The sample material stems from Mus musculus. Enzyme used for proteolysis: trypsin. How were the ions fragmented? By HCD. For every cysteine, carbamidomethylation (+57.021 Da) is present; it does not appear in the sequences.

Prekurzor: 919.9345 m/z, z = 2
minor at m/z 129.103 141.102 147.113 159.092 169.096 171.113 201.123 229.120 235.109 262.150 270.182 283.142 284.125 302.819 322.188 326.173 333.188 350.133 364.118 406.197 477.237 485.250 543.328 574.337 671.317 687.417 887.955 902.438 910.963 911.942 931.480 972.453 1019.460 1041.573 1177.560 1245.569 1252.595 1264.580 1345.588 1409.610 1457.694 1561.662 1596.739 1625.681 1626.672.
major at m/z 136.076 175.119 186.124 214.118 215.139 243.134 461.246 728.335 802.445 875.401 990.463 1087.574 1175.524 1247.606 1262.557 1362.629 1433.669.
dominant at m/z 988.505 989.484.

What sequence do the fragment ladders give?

The precursor at m/z 919.9345, charge 2+, has a neutral mass of 1837.854 Da.

y series from the C-terminal end, starting value H2O + H+ (19.018):
y1 175.119: +156.101 = R
y2 262.150: +87.031 = S
y3 333.188: +71.038 = A
y4 461.246: +128.058 = Q
y5 574.337: +113.091 = L/I
y6 687.417: +113.080 = L/I
y7 802.445: +115.028 = D
y8 931.480: +129.035 = E
y9 988.505: +57.025 = G
y10 1087.574: +99.069 = V
y11 1247.606: +160.032 = C(+57.02)
y12 1362.629: +115.023 = D
y13 1433.669: +71.040 = A
y14 1596.739: +163.070 = Y
The gap from the last y ion to the whole peptide (MH+) is 242.12, which corresponds to a gap (could be E + L/I, or K + N, in either order)

b ions read from the N-terminal end; the starting point is a proton (1.007):
b2 243.134: +242.127 = a gap (could be E + L/I, or K + N, in either order)
b3 406.197: +163.063 = Y
b4 477.237: +71.040 = A

What the steps support is {242.127}YADCVGEDLLQASR; they leave the rest open. L stands for leucine or isoleucine, which have the same mass.

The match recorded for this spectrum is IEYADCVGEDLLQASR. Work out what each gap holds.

The gap of 242.127 is IE, calculated 242.127.
Total: 1837.852 Da calculated, 1837.854 Da from the precursor.

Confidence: very strong
Peak identities:
* 175.12 = y(1)
* 262.15 = y(2)
* 333.19 = y(3)
* 461.25 = y(4)
* 574.34 = y(5)
* 687.42 = y(6)
* 802.45 = y(7)
* 931.48 = y(8)
* 988.51 = y(9)
* 1087.57 = y(10)
* 1247.61 = y(11)
* 1362.63 = y(12)
* 1433.67 = y(13)
* 1596.74 = y(14)
* 243.13 = b(2)
* 406.20 = b(3)
* 477.24 = b(4)
* 215.14 = a(2)
* 201.12 = internal DL-CO
* 229.12 = internal DL
* 235.11 = internal YA
* 350.13 = internal YAD
* 136.08 = imm. Y
Probably mixed in: NVSEM[Oxidation]SWNFGGEYFR [z=2] - b(2) 214.12, y(2) 322.19, y(3) 485.25, y(5) 671.32, y(6) 728.34, y(7) 875.40, y(9) 1175.52, y(10) 1262.56